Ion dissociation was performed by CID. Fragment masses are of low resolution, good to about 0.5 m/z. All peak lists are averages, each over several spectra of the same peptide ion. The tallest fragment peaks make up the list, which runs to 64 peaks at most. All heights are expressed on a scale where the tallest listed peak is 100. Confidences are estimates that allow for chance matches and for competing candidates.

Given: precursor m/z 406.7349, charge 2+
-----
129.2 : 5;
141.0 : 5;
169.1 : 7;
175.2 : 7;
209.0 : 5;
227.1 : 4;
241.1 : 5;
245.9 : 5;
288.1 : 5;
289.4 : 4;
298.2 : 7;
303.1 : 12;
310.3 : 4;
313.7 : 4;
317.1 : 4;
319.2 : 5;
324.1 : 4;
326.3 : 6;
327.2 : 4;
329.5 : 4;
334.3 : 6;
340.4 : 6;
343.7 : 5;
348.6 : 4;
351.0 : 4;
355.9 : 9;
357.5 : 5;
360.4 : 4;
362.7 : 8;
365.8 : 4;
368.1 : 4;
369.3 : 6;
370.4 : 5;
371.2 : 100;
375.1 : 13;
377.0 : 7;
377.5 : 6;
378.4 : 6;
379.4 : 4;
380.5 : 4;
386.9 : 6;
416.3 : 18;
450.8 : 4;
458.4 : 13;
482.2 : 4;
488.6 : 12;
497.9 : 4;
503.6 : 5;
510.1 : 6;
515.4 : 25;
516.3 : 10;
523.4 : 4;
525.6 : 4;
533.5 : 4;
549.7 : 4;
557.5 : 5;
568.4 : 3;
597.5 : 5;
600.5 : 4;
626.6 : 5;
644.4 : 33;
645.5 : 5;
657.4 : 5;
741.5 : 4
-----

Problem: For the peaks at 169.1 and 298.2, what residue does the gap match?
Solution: Spacing 129.1 -> glutamate (E), residue mass 129.0.

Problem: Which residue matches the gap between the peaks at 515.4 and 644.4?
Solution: They sit 129.0 apart, and that matches glutamate (E) (residue mass 129.0).

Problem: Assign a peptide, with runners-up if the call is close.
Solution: APEVIQR (almost certain, 99%)

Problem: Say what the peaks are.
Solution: 175.2 is y1 | 303.1 is y2 | 416.3 is y3 | 515.4 is y4 | 644.4 is y5 | 741.5 is y6 | 371.2 is y6++ | 169.1 is b2 | 298.2 is b3 | 362.7 is y6-H2O++ or y6-NH3++ | 516.3 is y4 iso1 | 645.5 is y5 iso1

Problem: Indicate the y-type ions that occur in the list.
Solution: y1, y2, y3, y4, y5 and y6.

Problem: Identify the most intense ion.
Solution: m/z 371.2: y6++, the last 6 residues (PEVIQR), charge 2+.

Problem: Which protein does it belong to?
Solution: Uncharacterized protein C1683.06c (SPBC1683.06c, Q9P6J4), residues 136 to 142.